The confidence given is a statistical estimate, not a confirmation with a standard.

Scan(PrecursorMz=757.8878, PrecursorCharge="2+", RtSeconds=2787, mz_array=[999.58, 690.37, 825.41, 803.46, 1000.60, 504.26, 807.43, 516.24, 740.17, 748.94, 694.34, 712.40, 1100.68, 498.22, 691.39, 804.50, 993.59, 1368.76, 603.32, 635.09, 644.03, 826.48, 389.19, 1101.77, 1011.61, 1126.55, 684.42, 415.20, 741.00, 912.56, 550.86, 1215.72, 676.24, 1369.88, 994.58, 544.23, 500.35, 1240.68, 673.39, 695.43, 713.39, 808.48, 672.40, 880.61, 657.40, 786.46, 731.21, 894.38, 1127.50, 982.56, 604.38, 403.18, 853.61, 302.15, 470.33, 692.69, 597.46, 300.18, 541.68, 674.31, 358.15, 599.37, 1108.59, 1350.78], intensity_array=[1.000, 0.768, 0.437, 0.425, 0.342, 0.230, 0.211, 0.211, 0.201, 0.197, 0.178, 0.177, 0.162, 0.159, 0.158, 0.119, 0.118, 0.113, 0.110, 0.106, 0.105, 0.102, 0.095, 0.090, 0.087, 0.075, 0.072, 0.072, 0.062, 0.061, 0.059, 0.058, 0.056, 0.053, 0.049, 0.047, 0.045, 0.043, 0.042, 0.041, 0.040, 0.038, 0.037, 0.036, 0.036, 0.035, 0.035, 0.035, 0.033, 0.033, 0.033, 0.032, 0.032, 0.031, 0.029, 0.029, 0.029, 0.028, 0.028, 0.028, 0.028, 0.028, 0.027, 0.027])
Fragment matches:
mz,ion
389.19,y3 +NKQ
504.26,y4 +D
603.32,y5 +V
690.37,y6 +S
803.46,y7 +I
999.58,y9 +PV
500.35,y9^2+
1100.68,y10 +T
550.86,y10^2+
1215.72,y11 +D
644.03,y12^2+ +A
300.18,b3 +LDA
415.20,b4 +D
516.24,b5 +T
712.40,b7 +PV
825.41,b8 +I
912.56,b9 +S
1011.61,b10 +V
1126.55,b11 +D
1240.68,b12 +N
1368.76,b13 +K
672.40,y6-18
673.39,y6-17
786.46,y7-17
982.56,y9-17
635.09,y12-18^2+
498.22,b5-18
694.34,b7-18
807.43,b8-18
993.59,b10-18
1108.59,b11-18
1350.78,b13-18
684.42,a7
748.94,parent-18^2+
604.38,y5 13C
691.39,y6 13C
695.43,b7-18 13C
713.39,b7 13C
804.50,y7 13C
826.48,b8 13C
1000.60,y9 13C
1101.77,y10 13C
1127.50,b11 13C
1369.88,b13 13C
Best match: LDADTPVISVDNKQ
ID confidence: very high
PTMs: none; Monoisotopic mass: 1513.7624 Da; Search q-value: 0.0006; Measured neutral mass: 1513.761 Da

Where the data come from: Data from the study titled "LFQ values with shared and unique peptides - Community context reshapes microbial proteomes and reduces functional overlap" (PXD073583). The sample: medium: YCFA medium. Protease used: trypsin. Fragment ions were generated by CID. MS2 resolution: low (0.5 m/z tolerance).